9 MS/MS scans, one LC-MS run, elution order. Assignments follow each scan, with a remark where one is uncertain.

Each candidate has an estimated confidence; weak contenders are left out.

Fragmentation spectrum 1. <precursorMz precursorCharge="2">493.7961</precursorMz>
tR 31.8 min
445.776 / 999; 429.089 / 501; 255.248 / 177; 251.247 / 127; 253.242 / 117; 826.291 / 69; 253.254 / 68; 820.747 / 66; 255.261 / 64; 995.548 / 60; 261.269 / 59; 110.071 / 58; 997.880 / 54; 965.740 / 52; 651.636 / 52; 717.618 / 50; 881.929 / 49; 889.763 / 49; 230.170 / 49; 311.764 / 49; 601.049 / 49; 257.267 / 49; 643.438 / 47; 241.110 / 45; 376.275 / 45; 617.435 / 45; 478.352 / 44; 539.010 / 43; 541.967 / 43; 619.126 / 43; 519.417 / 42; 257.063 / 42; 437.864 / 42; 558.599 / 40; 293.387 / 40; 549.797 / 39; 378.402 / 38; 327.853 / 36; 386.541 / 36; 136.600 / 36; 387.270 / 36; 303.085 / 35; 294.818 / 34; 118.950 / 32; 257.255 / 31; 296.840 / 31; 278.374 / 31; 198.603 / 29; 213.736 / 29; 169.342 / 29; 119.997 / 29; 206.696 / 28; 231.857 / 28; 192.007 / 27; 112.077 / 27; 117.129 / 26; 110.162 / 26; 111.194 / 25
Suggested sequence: no reliable match
Neutral mass: 985.578 Da

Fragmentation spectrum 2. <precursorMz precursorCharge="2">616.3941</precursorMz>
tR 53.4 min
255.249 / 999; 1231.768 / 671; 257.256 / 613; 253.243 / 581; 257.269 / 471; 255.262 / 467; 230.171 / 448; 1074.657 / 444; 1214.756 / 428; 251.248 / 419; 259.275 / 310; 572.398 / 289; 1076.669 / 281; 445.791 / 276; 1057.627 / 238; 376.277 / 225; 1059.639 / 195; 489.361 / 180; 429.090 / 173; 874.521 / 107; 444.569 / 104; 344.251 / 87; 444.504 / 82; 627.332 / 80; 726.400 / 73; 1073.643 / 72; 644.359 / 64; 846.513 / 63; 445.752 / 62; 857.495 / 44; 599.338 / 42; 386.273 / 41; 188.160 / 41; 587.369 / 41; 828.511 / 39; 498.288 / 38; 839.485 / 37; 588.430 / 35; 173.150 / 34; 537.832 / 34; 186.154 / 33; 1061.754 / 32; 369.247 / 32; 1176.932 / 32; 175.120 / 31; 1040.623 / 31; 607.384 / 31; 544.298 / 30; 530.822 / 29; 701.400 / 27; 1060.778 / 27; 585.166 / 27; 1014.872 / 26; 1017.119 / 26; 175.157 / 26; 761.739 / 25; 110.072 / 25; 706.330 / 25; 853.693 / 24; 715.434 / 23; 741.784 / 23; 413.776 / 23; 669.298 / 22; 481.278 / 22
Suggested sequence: unknown
Neutral mass: 1230.774 Da

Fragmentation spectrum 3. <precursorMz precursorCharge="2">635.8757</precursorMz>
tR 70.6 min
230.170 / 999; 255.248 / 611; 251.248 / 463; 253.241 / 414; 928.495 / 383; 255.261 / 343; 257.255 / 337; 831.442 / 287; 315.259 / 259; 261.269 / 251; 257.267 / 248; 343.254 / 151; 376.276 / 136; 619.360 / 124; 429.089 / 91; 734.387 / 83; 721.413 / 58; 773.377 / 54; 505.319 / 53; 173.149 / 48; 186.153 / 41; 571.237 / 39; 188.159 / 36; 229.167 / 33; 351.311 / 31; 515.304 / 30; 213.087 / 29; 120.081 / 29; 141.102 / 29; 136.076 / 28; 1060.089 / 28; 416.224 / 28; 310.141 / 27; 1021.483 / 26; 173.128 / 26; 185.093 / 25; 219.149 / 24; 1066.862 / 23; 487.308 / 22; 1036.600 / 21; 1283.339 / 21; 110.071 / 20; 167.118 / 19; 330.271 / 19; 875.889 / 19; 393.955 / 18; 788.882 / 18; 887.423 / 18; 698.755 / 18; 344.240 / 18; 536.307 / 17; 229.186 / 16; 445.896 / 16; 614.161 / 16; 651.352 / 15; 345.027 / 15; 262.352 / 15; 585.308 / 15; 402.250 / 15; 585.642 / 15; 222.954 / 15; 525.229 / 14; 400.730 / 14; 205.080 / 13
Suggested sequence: (tmt)-IPPDNEK(tmt)
Estimated confidence: 95%
Formula: C51[13C]8H97N11[15N]2O17
Calculated monoisotopic mass: 1269.7334 Da
Matched intensity: 40%
Neutral mass: 1269.737 Da
Identified fragments: 376.276 y1; 505.319 y2; 619.360 y3; 734.387 y4; 831.442 y5; 416.224 y5++; 928.495 y6; 343.254 b1; 487.308 y2-H2O; 315.259 a1; 310.141 internal PPD; 230.170 cleaved tag

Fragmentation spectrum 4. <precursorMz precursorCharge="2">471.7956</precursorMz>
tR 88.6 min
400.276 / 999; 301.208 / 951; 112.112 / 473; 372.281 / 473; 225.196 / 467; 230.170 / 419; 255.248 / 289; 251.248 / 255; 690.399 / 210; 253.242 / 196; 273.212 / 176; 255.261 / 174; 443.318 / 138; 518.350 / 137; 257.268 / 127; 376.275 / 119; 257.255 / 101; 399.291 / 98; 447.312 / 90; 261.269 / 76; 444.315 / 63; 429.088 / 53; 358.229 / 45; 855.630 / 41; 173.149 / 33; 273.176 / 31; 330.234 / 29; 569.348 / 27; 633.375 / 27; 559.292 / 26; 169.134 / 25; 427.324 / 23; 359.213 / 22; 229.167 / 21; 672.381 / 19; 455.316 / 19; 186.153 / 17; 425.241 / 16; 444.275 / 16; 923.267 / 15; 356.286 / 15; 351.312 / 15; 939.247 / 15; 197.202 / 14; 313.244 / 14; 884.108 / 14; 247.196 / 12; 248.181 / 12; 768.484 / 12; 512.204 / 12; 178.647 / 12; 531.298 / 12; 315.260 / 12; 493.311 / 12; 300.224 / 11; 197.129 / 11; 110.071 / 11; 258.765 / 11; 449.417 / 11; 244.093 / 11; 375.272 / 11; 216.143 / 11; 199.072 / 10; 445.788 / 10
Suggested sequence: unassigned
Neutral mass: 941.577 Da

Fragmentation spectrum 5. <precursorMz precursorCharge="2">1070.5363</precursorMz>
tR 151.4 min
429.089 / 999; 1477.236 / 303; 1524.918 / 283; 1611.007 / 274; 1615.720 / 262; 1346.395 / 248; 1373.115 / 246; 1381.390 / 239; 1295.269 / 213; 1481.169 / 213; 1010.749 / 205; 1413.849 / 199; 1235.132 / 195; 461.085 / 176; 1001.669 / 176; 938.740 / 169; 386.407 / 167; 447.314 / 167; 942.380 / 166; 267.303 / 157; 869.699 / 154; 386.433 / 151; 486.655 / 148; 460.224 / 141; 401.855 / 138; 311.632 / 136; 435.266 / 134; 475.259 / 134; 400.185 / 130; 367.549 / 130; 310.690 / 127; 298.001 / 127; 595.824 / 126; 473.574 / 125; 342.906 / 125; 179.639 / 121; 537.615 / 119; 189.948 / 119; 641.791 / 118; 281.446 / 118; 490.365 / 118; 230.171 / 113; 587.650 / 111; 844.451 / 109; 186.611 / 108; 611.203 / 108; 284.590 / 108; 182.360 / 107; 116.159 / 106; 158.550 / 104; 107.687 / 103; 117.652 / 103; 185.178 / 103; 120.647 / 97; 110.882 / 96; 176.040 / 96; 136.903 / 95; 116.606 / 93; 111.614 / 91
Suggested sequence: not identified
Neutral mass: 2139.058 Da

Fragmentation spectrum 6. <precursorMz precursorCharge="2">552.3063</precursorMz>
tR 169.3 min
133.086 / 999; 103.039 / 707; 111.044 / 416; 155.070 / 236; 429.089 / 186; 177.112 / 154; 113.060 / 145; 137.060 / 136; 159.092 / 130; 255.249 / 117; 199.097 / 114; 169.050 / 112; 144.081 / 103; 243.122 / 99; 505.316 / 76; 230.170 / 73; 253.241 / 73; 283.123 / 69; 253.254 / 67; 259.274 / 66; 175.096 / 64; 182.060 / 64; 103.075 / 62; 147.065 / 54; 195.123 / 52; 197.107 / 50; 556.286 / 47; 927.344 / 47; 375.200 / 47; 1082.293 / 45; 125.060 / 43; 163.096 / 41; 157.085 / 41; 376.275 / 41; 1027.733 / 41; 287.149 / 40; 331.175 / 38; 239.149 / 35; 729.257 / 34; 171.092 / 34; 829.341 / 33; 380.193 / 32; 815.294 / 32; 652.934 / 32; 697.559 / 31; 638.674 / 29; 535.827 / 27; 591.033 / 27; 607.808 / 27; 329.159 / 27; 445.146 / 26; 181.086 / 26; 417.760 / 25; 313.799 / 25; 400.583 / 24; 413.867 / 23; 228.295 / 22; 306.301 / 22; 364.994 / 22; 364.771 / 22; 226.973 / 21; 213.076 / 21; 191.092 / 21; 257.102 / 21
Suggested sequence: no reliable match
Neutral mass: 1102.598 Da

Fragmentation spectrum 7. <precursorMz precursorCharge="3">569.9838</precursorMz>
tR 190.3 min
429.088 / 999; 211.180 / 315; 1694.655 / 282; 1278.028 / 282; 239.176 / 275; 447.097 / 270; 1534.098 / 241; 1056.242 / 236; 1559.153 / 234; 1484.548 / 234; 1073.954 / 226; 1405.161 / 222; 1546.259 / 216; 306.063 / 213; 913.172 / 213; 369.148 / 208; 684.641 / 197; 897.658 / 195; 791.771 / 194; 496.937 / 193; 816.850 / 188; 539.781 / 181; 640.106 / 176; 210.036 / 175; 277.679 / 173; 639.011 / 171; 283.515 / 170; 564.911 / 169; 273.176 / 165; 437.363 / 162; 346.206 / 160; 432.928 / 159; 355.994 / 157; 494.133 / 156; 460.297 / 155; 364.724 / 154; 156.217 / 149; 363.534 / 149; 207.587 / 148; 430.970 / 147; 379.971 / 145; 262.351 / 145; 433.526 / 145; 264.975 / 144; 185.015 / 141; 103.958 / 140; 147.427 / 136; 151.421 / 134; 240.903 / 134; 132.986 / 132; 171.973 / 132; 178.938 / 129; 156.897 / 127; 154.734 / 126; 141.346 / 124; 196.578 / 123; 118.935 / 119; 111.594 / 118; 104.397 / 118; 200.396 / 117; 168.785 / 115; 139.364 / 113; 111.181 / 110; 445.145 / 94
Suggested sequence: unidentified
Neutral mass: 1706.930 Da

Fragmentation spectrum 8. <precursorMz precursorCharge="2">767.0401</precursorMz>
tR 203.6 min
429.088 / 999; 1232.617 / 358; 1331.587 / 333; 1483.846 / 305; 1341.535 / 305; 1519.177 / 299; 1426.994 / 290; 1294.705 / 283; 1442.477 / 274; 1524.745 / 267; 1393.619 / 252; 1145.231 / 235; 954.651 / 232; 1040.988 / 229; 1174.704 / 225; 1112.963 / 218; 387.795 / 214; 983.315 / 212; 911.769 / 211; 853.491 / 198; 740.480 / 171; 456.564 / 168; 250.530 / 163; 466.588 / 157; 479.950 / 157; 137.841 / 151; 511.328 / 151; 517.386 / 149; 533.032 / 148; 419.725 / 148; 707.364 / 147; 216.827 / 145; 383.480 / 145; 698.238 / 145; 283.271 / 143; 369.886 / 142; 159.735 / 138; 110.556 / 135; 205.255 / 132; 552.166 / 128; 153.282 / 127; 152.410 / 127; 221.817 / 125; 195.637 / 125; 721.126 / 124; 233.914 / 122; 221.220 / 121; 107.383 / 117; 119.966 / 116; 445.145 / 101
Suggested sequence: unknown
Neutral mass: 1532.066 Da

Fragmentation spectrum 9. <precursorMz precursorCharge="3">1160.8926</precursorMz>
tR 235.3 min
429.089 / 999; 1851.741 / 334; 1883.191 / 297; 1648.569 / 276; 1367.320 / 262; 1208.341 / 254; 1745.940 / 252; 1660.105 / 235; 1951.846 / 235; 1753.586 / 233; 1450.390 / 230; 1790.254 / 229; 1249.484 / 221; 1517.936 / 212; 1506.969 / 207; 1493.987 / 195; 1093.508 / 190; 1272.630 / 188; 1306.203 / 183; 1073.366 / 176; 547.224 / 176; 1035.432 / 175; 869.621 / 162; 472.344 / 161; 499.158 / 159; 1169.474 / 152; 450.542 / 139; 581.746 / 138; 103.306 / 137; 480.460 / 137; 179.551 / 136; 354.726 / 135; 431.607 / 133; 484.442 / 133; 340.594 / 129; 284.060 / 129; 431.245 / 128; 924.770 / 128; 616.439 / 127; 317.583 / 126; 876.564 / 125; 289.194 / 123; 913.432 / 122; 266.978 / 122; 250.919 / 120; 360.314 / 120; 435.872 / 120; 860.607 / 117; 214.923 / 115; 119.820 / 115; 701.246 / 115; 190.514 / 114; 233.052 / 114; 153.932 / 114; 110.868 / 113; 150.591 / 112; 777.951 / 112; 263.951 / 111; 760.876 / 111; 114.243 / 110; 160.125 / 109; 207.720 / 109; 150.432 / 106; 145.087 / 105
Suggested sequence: no peptide assigned
Neutral mass: 3479.656 Da

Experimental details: The analysed material came from Cyprinodon variegatus. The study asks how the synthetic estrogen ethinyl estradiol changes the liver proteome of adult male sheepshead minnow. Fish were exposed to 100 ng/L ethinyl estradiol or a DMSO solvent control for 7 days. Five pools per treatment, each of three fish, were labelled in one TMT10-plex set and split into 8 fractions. Conditions of this sample: run type: fraction series; material: liver; sex: male; TMT mix: 5 ethinyl estradiol 100 ng/L pools and 5 solvent control (DMSO) pools; time: 7 days exposure. Protein digestion was performed with trypsin. MS instrument: LTQ Orbitrap Elite.